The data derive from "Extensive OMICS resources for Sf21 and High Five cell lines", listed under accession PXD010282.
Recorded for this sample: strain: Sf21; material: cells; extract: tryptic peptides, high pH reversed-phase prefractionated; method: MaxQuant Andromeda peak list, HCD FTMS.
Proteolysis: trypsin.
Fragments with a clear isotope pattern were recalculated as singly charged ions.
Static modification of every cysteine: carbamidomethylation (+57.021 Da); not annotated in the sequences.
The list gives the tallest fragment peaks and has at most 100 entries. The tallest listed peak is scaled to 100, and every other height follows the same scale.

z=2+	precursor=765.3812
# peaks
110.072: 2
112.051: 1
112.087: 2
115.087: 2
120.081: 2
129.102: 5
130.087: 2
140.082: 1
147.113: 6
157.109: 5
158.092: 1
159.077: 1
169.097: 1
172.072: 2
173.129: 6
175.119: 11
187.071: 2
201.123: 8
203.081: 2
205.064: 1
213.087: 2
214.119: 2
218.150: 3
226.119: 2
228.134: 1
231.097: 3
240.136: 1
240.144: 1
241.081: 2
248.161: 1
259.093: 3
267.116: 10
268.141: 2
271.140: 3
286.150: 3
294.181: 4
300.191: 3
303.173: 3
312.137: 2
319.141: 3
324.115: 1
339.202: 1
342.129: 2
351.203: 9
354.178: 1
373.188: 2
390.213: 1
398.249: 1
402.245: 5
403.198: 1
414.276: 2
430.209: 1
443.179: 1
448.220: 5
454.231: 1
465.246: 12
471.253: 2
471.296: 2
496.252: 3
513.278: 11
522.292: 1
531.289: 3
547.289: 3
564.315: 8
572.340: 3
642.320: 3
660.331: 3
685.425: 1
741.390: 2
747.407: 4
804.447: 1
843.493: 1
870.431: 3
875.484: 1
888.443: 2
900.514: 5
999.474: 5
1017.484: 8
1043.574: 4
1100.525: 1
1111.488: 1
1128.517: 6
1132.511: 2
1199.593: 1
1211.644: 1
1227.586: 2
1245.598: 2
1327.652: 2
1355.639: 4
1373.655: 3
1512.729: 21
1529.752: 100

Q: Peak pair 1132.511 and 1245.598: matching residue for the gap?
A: Subtraction gives 113.087, which matches the residue mass of leucine or isoleucine (L/I) (113.084).

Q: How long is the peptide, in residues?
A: Residue count: 12.

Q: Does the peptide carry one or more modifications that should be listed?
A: No, there is none to report.

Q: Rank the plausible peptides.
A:
* RQLDEVEEEVQR, confident

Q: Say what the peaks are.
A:
ion	m/z
parent	1529.752
b4	513.278
y1	175.119
y8	1017.484
b9	1128.517
y3	402.245
y1-H2O	157.109
b8	999.474
b11	1355.639
b7	870.431
y4	531.289
y11	1373.655
y2-NH3	286.150
y5	660.331
b4-NH3	496.252
b5	642.320
b2-NH3	268.141
b10	1227.586
y10	1245.598
y7	888.443
y9	1132.511
b6	741.390
a11	1327.652
immonium R-NH3	112.087
a9	1100.525
a10	1199.593
b9-NH3	1111.488
y1-NH3	158.092
b3	398.249